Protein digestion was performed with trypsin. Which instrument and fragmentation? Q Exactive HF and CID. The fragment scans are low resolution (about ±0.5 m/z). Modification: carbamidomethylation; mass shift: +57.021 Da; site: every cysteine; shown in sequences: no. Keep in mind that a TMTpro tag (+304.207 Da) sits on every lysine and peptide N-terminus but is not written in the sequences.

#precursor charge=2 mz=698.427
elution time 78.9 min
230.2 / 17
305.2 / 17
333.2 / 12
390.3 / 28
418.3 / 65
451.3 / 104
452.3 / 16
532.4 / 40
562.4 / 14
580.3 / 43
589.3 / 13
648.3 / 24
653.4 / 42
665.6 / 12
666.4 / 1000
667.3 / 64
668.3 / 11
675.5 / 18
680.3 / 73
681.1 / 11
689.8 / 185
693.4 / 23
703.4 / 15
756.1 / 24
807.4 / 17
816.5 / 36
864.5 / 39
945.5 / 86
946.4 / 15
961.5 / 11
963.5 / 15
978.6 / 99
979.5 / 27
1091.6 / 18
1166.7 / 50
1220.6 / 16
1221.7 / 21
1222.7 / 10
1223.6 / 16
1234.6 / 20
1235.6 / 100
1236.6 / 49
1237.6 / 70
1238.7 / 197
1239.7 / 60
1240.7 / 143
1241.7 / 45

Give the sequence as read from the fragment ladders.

A neutral mass of 1394.839 Da follows from the precursor at m/z 698.427 with charge 2+.

y-ion ladder, read starting at the C-terminus, from H2O plus a proton (19.018):
y1 451.3: +432.3 = K(+304.21)
y2 580.3: +129.0 = E
y3 693.4: +113.1 = L/I
y5 864.5: +171.1 = possibly G + N
y6 978.6: +114.1 = N
Final y -> MH+: 417.2 = L/I with the terminal +304.21

b series (read from the N-terminus; start 1.007, a proton):
b1 418.3: +417.3 = L/I with the terminal +304.21
b2 532.4: +114.1 = N
b4 703.4: +171.0 = possibly G + N
b5 816.5: +113.1 = L/I
b6 945.5: +129.0 = E
Gap between the last b ion and the whole peptide (MH+, less water): 432.3 = K(+304.21)

Putting the steps together: LN<gap 171.0>LEK. This is not a full sequence. Any L could be I.

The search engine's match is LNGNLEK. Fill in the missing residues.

Gap 171.0 -> GN (171.064)
Peptide mass: 1394.838 Da (calculated).

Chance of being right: 0.99
Peak labels: [(390.3, "a1"), (418.3, "b1"), (451.3, "y1"), (452.3, "y1 iso1"), (532.4, "b2"), (580.3, "y2"), (693.4, "y3"), (703.4, "b4"), (816.5, "b5"), (864.5, "y5"), (945.5, "b6"), (946.4, "b6 iso1"), (978.6, "y6"), (979.5, "y6 iso1")]